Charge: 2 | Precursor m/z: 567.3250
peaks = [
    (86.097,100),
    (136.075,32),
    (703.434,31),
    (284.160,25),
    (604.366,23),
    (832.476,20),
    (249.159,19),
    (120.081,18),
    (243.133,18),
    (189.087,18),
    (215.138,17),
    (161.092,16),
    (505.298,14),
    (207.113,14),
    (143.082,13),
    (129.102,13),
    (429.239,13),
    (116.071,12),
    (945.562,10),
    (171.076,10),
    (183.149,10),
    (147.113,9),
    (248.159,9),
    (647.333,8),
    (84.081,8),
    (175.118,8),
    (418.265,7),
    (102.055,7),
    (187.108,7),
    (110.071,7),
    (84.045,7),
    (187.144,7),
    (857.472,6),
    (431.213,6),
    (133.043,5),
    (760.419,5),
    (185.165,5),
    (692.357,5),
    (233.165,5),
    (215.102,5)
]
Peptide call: STLEVVSGLTK
Conf.: 99%
Theoretical neutral mass: 1132.6340 Da
Error: +1.3 ppm
Share of listed intensity explained: 67%
Bonds covered: 8 of 10
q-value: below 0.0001
Observed mass: 1132.635 Da
Annotation: imm(E-H2O) = 84.045, imm(K-NH3) = 84.081, imm(L/I) = 86.097, imm(E) = 102.055, y1-H2O = 129.102, y1 = 147.113, a2 = 161.092, b2-H2O = 171.076, internal VS = 187.108, internal TL-CO = 187.144, b2 = 189.087, internal TL = 215.138, internal LE = 243.133, y2 = 248.159, b3-H2O = 284.160, y4 = 418.265, b4 = 431.213, y5 = 505.298, y6 = 604.366, y7 = 703.434, y8 = 832.476, y9 = 945.562

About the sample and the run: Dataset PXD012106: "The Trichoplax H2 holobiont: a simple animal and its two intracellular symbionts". The biological material was derived from Trichoplax sp. H2. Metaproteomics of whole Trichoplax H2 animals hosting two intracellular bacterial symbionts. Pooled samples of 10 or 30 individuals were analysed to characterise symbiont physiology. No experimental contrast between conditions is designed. Conditions of this sample: material: whole animals. Proteins were subjected to digestion with trypsin. These are HCD spectra acquired on Q Exactive.